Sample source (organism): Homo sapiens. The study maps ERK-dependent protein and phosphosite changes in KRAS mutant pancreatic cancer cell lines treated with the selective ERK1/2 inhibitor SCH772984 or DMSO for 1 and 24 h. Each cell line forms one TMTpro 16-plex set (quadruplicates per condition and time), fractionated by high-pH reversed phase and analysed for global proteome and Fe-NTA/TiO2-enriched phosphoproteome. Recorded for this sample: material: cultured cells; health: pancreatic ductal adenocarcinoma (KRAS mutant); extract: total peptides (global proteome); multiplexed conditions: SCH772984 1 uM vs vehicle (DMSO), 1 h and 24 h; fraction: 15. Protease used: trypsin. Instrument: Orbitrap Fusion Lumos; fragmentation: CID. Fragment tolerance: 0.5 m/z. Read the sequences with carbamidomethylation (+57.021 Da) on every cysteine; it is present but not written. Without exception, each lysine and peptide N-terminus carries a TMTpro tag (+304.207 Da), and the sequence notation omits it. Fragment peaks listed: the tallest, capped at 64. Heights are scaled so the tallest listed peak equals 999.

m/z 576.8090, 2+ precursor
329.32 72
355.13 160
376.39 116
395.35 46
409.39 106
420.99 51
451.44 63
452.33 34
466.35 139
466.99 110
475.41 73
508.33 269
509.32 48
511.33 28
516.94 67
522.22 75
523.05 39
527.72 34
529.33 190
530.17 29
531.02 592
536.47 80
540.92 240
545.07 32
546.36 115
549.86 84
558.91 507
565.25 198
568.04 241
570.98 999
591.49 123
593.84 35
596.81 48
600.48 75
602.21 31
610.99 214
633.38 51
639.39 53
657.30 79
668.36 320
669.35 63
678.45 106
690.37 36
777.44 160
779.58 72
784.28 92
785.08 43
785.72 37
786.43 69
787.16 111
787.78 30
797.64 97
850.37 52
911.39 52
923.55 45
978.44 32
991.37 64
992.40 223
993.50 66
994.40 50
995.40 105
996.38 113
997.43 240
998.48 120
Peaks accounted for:
mz,ion
376.39,b1
475.41,b2
546.36,b3
568.04,p-H2O++
633.38,b4
678.45,y6
690.37,b5
777.44,y7
978.44,b7
Interpretation: AVASGCQR
Conf.: 90%
Formula: C40[13C]7H82N14[15N]2O15S | Theoretical neutral mass: 1151.6042 Da | Error: -0.6 ppm | Bond coverage: 6 of 7 | Taxon: Homo sapiens | Residues whose order the peaks leave open: C6-Q7